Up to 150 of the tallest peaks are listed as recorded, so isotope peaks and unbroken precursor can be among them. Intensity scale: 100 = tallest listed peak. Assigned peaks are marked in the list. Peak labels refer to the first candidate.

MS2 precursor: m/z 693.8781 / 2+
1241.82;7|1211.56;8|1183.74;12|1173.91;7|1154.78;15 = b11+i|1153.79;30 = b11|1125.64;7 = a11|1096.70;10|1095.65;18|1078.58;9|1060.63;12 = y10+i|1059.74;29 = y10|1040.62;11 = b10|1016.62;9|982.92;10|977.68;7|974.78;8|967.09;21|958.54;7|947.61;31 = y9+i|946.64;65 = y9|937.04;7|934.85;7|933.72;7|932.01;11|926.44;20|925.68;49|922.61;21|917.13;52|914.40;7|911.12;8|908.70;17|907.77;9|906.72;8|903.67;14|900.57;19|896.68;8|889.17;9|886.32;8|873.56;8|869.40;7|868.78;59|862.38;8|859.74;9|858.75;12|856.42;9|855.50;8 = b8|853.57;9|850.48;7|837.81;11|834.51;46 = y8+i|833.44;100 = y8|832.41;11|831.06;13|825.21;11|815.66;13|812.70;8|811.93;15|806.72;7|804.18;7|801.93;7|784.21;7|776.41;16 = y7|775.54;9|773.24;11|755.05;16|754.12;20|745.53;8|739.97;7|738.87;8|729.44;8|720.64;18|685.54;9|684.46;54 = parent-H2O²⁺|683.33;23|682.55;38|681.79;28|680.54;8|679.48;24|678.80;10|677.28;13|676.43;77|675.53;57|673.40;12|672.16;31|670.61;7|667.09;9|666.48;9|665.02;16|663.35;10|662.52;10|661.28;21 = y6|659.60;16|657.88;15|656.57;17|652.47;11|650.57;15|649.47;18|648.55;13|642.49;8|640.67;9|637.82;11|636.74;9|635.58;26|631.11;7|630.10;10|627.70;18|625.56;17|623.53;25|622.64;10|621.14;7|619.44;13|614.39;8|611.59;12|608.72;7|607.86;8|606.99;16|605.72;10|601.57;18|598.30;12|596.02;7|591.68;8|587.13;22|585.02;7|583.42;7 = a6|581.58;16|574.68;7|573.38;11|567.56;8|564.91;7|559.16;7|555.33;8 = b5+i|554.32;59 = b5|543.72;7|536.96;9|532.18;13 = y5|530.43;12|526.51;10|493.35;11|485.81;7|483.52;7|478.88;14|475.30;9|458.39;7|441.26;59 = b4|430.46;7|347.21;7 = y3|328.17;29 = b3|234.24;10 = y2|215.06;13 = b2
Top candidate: DVIIIGDENAISK (99%)
Mods: none
Formula: C60H103N15O22
Calculated mass: 1385.7402 Da
Precursor error: +1.0 ppm
Share of listed intensity explained: 27%
Cleavages seen: 9 of 12
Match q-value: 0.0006
Observed mass: 1385.742 Da

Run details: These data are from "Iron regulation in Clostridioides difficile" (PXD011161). Organism of origin: Clostridioides difficile 050-P50-2011. Conditions of this sample: material: cells (cytoplasmic proteome); genotype: wild type; treatment: low iron; dose: 0.2 µM iron; time: exponential growth phase; medium: Clostridium difficile minimal medium (CDMM). The proteins had been digested by trypsin. MS/MS on LTQ Orbitrap Elite, fragmentation by CID. Expect fragment mass errors of up to 0.5 m/z.